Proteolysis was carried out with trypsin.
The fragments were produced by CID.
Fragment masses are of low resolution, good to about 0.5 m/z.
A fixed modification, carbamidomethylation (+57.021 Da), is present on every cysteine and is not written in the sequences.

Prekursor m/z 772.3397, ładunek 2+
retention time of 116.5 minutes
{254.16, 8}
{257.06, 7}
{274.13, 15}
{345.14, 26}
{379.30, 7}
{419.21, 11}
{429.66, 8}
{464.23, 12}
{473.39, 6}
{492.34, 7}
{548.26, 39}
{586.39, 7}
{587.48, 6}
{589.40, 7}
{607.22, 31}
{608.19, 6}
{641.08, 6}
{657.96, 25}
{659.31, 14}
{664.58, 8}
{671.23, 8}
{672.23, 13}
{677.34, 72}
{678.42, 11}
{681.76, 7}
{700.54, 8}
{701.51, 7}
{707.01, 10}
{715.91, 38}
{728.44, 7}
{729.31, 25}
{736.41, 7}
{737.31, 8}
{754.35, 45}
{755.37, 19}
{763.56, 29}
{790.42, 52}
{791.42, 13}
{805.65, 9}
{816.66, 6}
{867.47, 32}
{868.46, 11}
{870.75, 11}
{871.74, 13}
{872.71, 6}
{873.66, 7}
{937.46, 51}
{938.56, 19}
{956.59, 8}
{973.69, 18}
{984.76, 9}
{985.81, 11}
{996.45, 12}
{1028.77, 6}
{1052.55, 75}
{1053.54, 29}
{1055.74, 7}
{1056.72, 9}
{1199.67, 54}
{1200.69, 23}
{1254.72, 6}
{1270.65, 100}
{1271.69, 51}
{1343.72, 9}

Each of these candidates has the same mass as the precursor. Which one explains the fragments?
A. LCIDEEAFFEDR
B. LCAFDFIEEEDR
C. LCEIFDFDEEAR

B. Counting the matched b and y ions gives 5 for A, 17 for B and 4 for C.

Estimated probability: 99%
Peak annotations: 274.13 [b2+], 345.14 [b3+], 419.21 [y3+], 464.23 [a4+], 492.34 [b4+], 548.26 [y4+], 589.40 [b5-H2O+], 607.22 [b5+], 608.19 [b5+ M+1], 659.31 [y5-H2O+], 677.34 [y5+], 678.42 [y5+ M+1], 707.01 [y11-H2O++], 715.91 [y11++], 736.41 [b6-H2O+], 754.35 [b6+], 755.37 [b6+ M+1], 763.56 [p-H2O++], 790.42 [y6+], 791.42 [y6+ M+1], 867.47 [b7+], 868.46 [b7+ M+1], 937.46 [y7+], 938.56 [y7+ M+1], 996.45 [b8+], 1052.55 [y8+], 1053.54 [y8+ M+1], 1199.67 [y9+], 1200.69 [y9+ M+1], 1254.72 [b10+], 1270.65 [y10+], 1271.69 [y10+ M+1]